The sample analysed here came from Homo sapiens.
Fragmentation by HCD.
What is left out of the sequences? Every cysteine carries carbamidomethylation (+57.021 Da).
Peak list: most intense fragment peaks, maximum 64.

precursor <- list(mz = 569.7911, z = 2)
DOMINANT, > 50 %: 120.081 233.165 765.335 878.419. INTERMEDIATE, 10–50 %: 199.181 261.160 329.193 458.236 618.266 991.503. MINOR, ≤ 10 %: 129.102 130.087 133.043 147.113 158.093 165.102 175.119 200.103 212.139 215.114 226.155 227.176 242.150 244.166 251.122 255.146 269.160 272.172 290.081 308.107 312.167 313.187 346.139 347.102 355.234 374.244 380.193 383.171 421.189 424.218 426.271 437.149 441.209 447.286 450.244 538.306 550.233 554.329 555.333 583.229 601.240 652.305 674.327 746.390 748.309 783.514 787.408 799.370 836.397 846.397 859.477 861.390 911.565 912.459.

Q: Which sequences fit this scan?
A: FLLFCEGPR
Assignment confidence: 0.99

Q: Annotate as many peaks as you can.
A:
  120.081 imm(F)
  133.043 imm(C(cam))
  158.093 y1-NH3
  175.119 y1
  199.181 int. LL-CO
  227.176 int. LL
  233.165 a2
  255.146 y2-NH3
  261.160 b2
  272.172 y2
  290.081 int. CE
  308.107 int. FC
  312.167 y3-NH3
  329.193 y3
  347.102 int. CEG
  374.244 b3
  383.171 y6++
  421.189 int. LFC
  437.149 int. FCE
  441.209 y4-NH3
  458.236 y4
  550.233 int. LFCE
  601.240 y5-NH3
  618.266 y5
  748.309 y6-NH3
  765.335 y6
  861.390 y7-NH3
  878.419 y7
  991.503 y8

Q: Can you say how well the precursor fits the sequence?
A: Using the theoretical m/z of 569.7893, one obtains an error of +3.1 ppm.

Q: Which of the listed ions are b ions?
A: b2 and b3.

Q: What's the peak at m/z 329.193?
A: The peak at m/z 329.193 is y3: the last 3 residues (GPR), charge 1+.

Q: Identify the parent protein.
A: Inactive dipeptidyl peptidase 10 (DPP10, Q8N608), residues 489 to 497.